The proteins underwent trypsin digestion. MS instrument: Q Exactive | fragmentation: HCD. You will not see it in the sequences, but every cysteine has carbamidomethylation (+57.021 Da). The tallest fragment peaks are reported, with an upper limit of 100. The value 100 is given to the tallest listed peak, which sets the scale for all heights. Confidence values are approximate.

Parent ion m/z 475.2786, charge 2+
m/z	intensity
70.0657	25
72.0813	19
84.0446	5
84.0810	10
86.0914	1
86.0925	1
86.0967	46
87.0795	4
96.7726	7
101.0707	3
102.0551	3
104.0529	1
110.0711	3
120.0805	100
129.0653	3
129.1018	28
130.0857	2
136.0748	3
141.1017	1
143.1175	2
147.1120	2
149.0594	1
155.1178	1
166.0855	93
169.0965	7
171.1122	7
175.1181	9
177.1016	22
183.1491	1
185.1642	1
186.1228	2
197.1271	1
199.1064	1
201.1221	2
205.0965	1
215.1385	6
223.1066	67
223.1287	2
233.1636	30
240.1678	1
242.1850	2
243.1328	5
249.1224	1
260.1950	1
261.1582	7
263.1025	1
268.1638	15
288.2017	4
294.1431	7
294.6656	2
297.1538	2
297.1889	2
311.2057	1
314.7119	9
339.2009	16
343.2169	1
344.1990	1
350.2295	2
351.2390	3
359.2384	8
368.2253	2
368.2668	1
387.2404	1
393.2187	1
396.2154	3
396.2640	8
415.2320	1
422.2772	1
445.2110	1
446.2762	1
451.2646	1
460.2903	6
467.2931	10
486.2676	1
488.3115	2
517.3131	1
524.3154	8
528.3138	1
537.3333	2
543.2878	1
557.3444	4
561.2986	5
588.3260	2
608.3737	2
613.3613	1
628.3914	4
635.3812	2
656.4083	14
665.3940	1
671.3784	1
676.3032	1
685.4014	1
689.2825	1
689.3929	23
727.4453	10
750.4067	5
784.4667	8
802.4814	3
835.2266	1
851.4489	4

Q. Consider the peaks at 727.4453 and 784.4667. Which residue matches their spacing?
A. Gap of 57.0214 observed, consistent with residue mass 57.0215 for glycine (G).

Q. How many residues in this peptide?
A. It has 9 residues.

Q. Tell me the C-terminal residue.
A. Phenylalanine, i.e. F.

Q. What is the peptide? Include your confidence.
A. FLKPAVAGF (0.99)

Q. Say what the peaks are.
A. 70.07: immonium P, 72.08: immonium V, 84.08: immonium K-NH3, 86.10: immonium L/I, 101.07: internal AG-CO, 120.08: immonium F, 129.07: internal AG, 141.10: internal PA-CO, 143.12: internal AV-CO, 166.09: y1, 169.10: internal PA, 171.11: internal AV, 205.10: y2-H2O, 223.11: y2, 233.16: a2, 242.19: internal LK, 261.16: b2, 268.16: internal PAV, 294.14: y3, 297.19: internal KPA, 339.20: internal PAVA, 557.34: b5, 561.30: y6, 656.41: b6, 689.39: y7, 727.45: b7, 784.47: b8, 802.48: y8

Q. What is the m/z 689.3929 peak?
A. mz=689.3929; ion=y7; description=the last 7 residues (KPAVAGF), charge 1+

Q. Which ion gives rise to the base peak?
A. The ion at m/z 120.0805 is immonium F, corresponding to the immonium ion of phenylalanine.

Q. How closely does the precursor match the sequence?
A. Calc. m/z 475.2789, error -0.7 ppm.